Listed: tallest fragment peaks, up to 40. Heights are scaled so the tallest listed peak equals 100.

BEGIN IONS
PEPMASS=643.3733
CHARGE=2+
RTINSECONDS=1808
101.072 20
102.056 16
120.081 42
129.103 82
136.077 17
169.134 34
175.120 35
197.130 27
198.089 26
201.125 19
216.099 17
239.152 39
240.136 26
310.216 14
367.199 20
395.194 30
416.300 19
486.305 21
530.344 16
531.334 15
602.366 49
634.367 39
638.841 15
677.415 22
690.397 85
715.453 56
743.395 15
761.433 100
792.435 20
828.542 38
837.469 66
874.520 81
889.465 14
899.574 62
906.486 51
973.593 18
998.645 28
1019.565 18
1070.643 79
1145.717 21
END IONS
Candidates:
1) QSPVLAGFPTLR | high
Precursor error: +10.1 ppm
Backbone bonds with an ion: 7 of 11
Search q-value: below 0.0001
From protein: ABC transporter periplasmic binding domain protein (DEACI_4055, A0A8S0WIB7)
Protein positions: 317-328
Taxon: Acididesulfobacillus acetoxydans
Order not shown by the fragments: Q1-S2, G7-F8, P9-L11
Explained peaks: y1 +R = 175.120; y4 +PTL = 486.305; y6 +GF = 690.397; y7 +A = 761.433; y8 +L = 874.520; y9 +V = 973.593; y10 +P = 1070.643; b2 +QS = 216.099; b2-H2O = 198.089; b4-NH3 = 395.194; a1 = 101.072; precursor-H2O++ = 634.367; internal-PV-CO = 169.134; internal-PV = 197.130; internal-PVL = 310.216; Imm-F = 120.081
Apparently also in the isolation window: QKPTNSEFVALLADKLR [z=3] - y3 = 416.300; y5 = 602.366; y6 = 715.453; y8 = 899.574; y9 = 998.645; y10 = 1145.717

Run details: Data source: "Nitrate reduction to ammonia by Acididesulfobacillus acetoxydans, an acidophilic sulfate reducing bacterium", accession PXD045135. organism=Acididesulfobacillus acetoxydans. Digestion enzyme: trypsin. Acquisition: HCD on Orbitrap Exploris 480.